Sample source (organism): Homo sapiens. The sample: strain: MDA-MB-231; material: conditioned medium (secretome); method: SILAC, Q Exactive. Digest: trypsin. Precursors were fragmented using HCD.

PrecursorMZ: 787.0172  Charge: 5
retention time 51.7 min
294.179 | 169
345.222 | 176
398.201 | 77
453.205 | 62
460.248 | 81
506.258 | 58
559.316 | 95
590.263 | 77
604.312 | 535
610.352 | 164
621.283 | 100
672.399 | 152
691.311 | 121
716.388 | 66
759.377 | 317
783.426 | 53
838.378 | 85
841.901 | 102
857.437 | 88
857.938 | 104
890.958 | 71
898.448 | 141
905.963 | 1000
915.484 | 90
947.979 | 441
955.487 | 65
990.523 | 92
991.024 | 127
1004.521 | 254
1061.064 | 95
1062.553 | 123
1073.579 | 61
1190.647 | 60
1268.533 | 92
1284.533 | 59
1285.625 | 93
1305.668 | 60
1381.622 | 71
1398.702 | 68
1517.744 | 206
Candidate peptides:
1) LVKGPDPSSPAFRIEDANLIPPVPDDKFQDLVDAVR 90%
Mods: none | Calculated monoisotopic mass: 3930.0527 Da | Bond coverage: 15 of 35 | Protein: Thrombospondin-1 (THBS1, P07996) | Residues: 48-83 | Taxon: Homo sapiens | Measured neutral mass: 3930.050 Da | Residues the ladder does not order: L1-D6, P7-A17, P22-V23, P24-D25, Q29-D30, A34-R36
Peak identities: 345.222 -> y3, 460.248 -> y4, 559.316 -> y5, 672.399 -> y6, 915.484 -> y8, 1062.553 -> y9, 1190.647 -> y10, 1305.668 -> y11, 1517.744 -> y13, 759.377 -> y13++, 857.437 -> y15++, 905.963 -> y16++, 604.312 -> y16+++, 610.352 -> b6, 890.958 -> b17++, 947.979 -> b18++, 1004.521 -> b19++, 1061.064 -> b20++, 294.179 -> internal-PPV, 398.201 -> internal-KGPD, 506.258 -> internal-PPVPD, 621.283 -> internal-PPVPDD, 857.938 -> y15++ 13C